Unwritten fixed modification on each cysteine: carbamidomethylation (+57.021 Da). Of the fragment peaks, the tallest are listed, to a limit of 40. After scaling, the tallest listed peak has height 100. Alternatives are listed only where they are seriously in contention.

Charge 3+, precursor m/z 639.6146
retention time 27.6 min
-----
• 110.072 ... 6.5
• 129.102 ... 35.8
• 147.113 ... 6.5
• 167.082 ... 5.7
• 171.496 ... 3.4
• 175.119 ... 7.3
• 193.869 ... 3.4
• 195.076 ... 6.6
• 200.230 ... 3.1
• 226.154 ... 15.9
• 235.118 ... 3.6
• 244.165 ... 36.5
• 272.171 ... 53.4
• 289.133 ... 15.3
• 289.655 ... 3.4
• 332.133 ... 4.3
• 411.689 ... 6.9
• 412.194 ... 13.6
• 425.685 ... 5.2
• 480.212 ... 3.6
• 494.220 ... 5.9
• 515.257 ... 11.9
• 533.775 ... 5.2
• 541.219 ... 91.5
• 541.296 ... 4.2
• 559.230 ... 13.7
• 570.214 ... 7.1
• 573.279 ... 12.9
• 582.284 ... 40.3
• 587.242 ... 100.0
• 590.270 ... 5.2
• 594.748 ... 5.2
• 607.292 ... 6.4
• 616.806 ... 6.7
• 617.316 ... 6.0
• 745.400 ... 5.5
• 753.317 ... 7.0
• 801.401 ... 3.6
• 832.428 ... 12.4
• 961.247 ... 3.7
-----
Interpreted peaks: b5 = 587.24, y2 = 244.17, y1-H2O = 129.10, y2-H2O = 226.15, y8 = 832.43, b5-NH3 = 570.21, b7-H3PO4 = 753.32, immonium H = 110.07, y1 = 147.11, b9-H3PO4++ = 494.22, y7 = 745.40, b8-H3PO4++ = 425.69, b12-H3PO4++ = 594.75, y10++ = 533.78
Likeliest peptide: REEGDPS(+79.97)PHSGGVCKPK - 0.99
Chemical formula: C75H122N25O30PS | Calculated mass: 1915.8248 Da | Explained intensity: 43% | From protein: Nuclear receptor corepressor 1 (NCOR1, O75376) | Location: 2309-2325 | Precursor neutral mass: 1915.822 Da | Residues whose order the peaks leave open: R1-D5, P6-S7, P8-H9, G11-K15

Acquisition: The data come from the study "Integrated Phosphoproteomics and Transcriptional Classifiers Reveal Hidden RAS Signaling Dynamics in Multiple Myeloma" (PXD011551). In terms of species, the sample is from Homo sapiens. Sample conditions: health: multiple myeloma; strain: AMO-1; extract: phosphopeptide enrichment (Fe3+-IMAC). Digestion: trypsin. Acquired on Q Exactive Plus with HCD.